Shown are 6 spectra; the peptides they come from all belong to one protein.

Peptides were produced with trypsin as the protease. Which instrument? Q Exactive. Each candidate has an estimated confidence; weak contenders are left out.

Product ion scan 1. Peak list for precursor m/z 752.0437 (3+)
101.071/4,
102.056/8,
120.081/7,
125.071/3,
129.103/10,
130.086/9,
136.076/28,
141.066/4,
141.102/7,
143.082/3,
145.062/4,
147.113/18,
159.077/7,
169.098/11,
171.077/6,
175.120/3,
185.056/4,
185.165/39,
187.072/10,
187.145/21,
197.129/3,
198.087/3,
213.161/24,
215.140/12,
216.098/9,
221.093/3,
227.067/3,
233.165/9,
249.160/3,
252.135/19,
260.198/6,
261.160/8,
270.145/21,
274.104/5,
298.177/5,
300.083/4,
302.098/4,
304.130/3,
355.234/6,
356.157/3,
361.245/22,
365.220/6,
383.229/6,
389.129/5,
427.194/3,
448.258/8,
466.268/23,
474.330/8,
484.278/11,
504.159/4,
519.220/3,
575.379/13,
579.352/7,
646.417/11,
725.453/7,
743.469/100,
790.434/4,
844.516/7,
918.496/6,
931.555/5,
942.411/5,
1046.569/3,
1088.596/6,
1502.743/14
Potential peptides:
1) VLYGTNTASGEDDSTPATITIK	near certain
Ion assignments: 743.469: y7, 185.165: a2, 136.076: imm. Y, 213.161: b2, 361.245: y3, 187.145: internal TI-CO, 270.145: internal TPA, 252.135: internal TPA-H2O, 147.113: y1, 575.379: y5, 215.140: internal TI, 484.278: internal PATIT, 169.098: internal PA, 646.417: y6, 187.072: internal GE, 129.103: y1-H2O, 216.098: internal TN, 130.086: y1-NH3, 102.056: imm. E, 474.330: y4, 159.077: internal GT, 141.102: internal PA-CO, 725.453: y7-H2O, 844.516: y8, 383.229: internal PATI, 260.198: y2, 931.555: y9, 274.104: internal SGE, 389.129: internal SGED, 145.062: internal SG, 302.098: internal GED, 141.066: internal GT-H2O, 198.087: internal TN-H2O, 1046.569: y10, 197.129: internal TI-H2O, 221.093: internal YG

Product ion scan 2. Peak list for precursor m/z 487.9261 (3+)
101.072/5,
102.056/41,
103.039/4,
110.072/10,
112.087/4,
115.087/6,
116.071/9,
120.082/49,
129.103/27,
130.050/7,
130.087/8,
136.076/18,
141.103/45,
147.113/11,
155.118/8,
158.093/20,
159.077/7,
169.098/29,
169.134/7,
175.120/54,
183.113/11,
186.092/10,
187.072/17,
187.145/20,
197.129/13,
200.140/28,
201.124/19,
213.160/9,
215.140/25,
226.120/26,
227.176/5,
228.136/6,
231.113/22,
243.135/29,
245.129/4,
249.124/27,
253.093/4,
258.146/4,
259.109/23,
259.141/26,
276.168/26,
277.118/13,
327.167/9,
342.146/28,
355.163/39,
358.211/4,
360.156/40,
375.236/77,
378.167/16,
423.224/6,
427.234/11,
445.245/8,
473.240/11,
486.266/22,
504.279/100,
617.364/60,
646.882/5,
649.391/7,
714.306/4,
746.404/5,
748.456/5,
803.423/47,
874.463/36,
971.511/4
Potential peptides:
1) EFTIPAGELEVTR	near certain
Ion assignments: 504.279: y4, 375.236: y3, 617.364: y5, 175.120: y1, 120.082: imm. F, 803.423: y7, 141.103: internal PA-CO, 102.056: a1, 360.156: b3-H2O, 355.163: internal PAGE, 874.463: y8, 169.098: internal PA, 243.135: internal EL, 249.124: a2, 276.168: y2, 226.120: internal PAG, 259.141: y2-NH3, 215.140: internal TI, 259.109: b2-H2O, 486.266: y9²⁺, 187.145: internal TI-CO, 158.093: y1-NH3, 201.124: internal VT, 187.072: internal GE, 378.167: b3, 277.118: b2, 197.129: internal TI-H2O, 183.113: internal VT-H2O, 473.240: b4-H2O, 159.077: internal GE-CO, 746.404: y6, 358.211: y3-NH3, 971.511: y9, 112.087: imm. R-NH3

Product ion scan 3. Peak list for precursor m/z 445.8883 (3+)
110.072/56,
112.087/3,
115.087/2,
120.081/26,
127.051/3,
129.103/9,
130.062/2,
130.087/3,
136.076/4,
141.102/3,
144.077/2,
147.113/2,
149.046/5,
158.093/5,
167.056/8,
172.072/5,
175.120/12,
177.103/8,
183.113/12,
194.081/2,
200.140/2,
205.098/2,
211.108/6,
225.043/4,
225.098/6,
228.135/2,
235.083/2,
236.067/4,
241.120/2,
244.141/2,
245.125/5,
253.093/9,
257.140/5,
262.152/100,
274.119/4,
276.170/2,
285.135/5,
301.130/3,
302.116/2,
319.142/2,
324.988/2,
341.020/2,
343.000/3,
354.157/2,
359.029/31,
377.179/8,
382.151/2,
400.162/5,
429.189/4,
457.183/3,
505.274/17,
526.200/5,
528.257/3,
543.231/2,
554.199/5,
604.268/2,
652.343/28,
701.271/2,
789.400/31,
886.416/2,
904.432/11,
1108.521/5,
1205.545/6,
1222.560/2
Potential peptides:
1) LNGFDHFKDSR	near certain
Ion assignments: 262.152: y2, 110.072: imm. H, 789.400: y6, 652.343: y5, 120.081: imm. F, 505.274: y4, 175.120: y1, 904.432: y7, 253.093: internal DH, 377.179: y3, 177.103: internal GF-CO, 1205.545: y10-NH3, 225.098: internal DH-CO, 211.108: b2-NH3, 285.135: internal HF, 172.072: internal NG, 1108.521: y9, 400.162: internal FDH, 257.140: internal HF-CO, 158.093: y1-NH3, 245.125: y2-NH3, 528.257: internal DHFK, 457.183: internal GFDH, 112.087: imm. R-NH3, 200.140: a2, 144.077: internal NG-CO, 228.135: b2, 1222.560: y10, 244.141: y2-H2O, 205.098: internal GF, 276.170: internal FK, 886.416: y7-H2O, 319.142: internal NGF

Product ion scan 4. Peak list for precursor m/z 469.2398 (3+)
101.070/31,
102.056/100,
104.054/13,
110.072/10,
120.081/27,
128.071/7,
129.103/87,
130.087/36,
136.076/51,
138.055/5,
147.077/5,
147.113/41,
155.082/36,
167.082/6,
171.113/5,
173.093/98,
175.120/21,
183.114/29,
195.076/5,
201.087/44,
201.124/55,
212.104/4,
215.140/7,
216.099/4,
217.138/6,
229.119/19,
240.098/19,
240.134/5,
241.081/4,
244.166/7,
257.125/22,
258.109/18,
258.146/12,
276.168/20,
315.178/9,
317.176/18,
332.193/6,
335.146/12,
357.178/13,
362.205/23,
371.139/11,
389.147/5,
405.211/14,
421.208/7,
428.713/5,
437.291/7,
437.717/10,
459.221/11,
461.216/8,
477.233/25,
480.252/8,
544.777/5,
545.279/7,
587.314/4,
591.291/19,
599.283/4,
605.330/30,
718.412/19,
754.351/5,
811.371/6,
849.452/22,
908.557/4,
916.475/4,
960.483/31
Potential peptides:
1) AEVEQMIKDSQK	near certain
Ion assignments: 102.056: imm. E, 173.093: a2, 129.103: y1-H2O, 201.087: b2, 147.113: y1, 130.087: y1-NH3, 101.070: imm. Q, 960.483: y8-NH3, 605.330: y5, 477.233: y4, 362.205: y3, 849.452: y7, 718.412: y6, 104.054: imm. M, 357.178: internal VEQ, 258.146: y2-NH3, 459.221: y4-H2O, 371.139: internal EQM-H2O, 480.252: y8-H2O²⁺, 389.147: internal EQM, 544.777: y9-H2O²⁺, 587.314: y5-H2O
Probably co-isolated: QGYWETR (2+), giving 175.120: y1, 276.168: y2, 405.211: y3, 591.291: y4, 754.351: y5, 811.371: y6

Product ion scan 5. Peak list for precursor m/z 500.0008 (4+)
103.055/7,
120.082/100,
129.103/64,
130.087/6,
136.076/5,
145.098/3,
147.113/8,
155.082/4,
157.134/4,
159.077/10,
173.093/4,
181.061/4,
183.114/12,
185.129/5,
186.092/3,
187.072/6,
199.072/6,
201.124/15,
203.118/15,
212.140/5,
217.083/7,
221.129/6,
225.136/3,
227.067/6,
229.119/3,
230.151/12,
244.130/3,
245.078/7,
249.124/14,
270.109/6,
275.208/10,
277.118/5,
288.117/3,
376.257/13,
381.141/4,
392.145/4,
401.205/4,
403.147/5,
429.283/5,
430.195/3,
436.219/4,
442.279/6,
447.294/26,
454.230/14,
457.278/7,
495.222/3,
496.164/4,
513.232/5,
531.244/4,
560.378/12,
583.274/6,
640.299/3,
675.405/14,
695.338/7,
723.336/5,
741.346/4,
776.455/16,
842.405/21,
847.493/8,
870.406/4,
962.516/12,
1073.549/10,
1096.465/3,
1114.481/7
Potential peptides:
1) EVKDEGTFEDATDIATKK	near certain
Ion assignments: 120.082: imm. F, 129.103: y1-H2O, 447.294: y4, 776.455: y7, 201.124: a2, 249.124: internal TF, 675.405: y6, 454.230: b4-H2O, 376.257: y3, 962.516: y9, 230.151: internal TK, 560.378: y5, 159.077: internal GT, 275.208: y2, 1073.549: y10-H2O, 147.113: y1, 847.493: y8, 217.083: internal TD, 245.078: internal DE, 270.109: internal EGT-H2O, 130.087: y1-NH3, 227.067: internal DE-H2O, 187.072: internal EG, 199.072: internal TD-H2O, 583.274: b5-H2O, 221.129: internal TF-CO, 277.118: internal FE, 429.283: y4-H2O, 185.129: internal IA, 403.147: internal DEGT, 212.140: internal TK-H2O, 155.082: internal AT-H2O, 392.145: internal FED, 173.093: internal AT, 401.205: internal ATDI, 157.134: internal IA-CO, 741.346: b7-H2O, 640.299: b6-H2O, 430.195: internal KDEG, 229.119: b2, 288.117: internal EGT, 145.098: internal AT-CO, 244.130: internal KD

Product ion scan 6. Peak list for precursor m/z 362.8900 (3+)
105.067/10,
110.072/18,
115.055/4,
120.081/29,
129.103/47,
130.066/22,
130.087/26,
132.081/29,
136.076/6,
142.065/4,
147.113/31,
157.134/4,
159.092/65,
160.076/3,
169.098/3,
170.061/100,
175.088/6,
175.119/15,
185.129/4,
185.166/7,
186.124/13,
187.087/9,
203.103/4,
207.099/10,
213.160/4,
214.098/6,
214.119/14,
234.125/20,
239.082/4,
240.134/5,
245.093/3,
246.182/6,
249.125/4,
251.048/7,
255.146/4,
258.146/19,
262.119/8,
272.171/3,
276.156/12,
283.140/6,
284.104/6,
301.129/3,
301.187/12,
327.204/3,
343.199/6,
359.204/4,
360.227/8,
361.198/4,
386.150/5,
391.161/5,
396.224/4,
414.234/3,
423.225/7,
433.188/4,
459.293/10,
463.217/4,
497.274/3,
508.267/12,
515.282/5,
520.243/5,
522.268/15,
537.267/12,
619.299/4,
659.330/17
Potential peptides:
1) DGKLTLVNVK	near certain
Ion assignments: 129.103: y1-H2O, 147.113: y1, 130.087: y1-NH3, 258.146: b5²⁺, 459.293: y4, 360.227: y3, 246.182: y2, 283.140: b3-H2O, 343.199: y3-NH3, 515.282: b5, 396.224: b4-H2O, 497.274: b5-H2O, 414.234: b4

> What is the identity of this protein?
Lipoprotein (HMPREF9195_01444, A0AA87NQL0, Treponema medium).

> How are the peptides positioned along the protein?
AEVEQMIKDSQK (27-38), DGKLTLVNVK (231-240), VLYGTNTASGEDDSTPATITIK (435-456), EVKDEGTFEDATDIATKK (458-475), EFTIPAGELEVTR (705-717), LNGFDHFKDSR (718-728).

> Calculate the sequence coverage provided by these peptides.
86/770 residues (11%).